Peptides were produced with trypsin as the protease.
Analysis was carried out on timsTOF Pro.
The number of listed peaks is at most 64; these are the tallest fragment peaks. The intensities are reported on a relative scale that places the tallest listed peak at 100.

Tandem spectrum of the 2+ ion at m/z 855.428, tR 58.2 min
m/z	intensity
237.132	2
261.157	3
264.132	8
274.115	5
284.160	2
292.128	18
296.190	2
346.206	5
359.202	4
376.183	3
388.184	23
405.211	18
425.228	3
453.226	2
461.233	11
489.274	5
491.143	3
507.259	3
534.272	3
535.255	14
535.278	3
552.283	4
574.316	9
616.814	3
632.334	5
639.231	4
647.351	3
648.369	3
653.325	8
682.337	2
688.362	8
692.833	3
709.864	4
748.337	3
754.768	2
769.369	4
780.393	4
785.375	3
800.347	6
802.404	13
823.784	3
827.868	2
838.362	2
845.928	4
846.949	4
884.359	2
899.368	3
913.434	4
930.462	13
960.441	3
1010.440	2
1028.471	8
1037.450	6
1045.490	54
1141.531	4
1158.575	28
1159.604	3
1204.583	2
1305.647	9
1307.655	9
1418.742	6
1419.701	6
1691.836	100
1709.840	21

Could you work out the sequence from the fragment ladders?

Precursor neutral mass is 1708.841 Da (m/z 855.428, charge state 2+).

y series, read from the C-terminus, starting from water plus a proton (19.018):
y? 346.206: +327.188 = residues not identified by this step
y? 461.233: +115.027 = D
y? 574.316: +113.083 = L/I
y? 688.362: +114.046 = N
y? 802.404: +114.042 = N
y? 930.462: +128.058 = Q
y? 1045.490: +115.028 = D
y? 1158.575: +113.085 = L/I
y? 1305.647: +147.072 = F
y? 1418.742: +113.095 = L/I
MH+ minus the last y ion: 291.11 = a mass that would fit Q + Y

In the b series, reading runs from the N-terminus and begins at a proton (1.007):
b2 292.128: +291.121 = a mass that would fit Q + Y
b3 405.211: +113.083 = L/I
b4 552.283: +147.072 = F
b6 780.393: +228.110 = a mass that would fit D + L/I, or E + V, or M + P

So far the sequence reads <gap 291.121>LFLDQNNLD<gap 327.188>, with masses in place of the unread parts. Any L could be I.

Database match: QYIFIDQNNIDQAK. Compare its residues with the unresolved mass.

291.121 = QY (calculated 291.122)
327.188 = QAK (calculated 327.191)
Whole peptide: calculated 1708.842 Da, measured 1708.841.

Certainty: 99%
Assigned peaks: int(IF) 261.157, a2 264.132, b2-H2O 274.115, b2 292.128, y3 346.206, int(FID) 376.183, b3-NH3 388.184, b3 405.211, y4 461.233, int(IFID) 489.274, b4-H2O 534.272, b4-NH3 535.255, b4 552.283, y5 574.316, b5-H2O 647.351, y11++ 653.325, y6 688.362, y12++ 709.864, b6 780.393, y7-NH3 785.375, y7 802.404, y8-NH3 913.434, y8 930.462, y9-NH3 1028.471, y9 1045.490, y10-NH3 1141.531, y10 1158.575, y11 1305.647, y12 1418.742, p 1709.840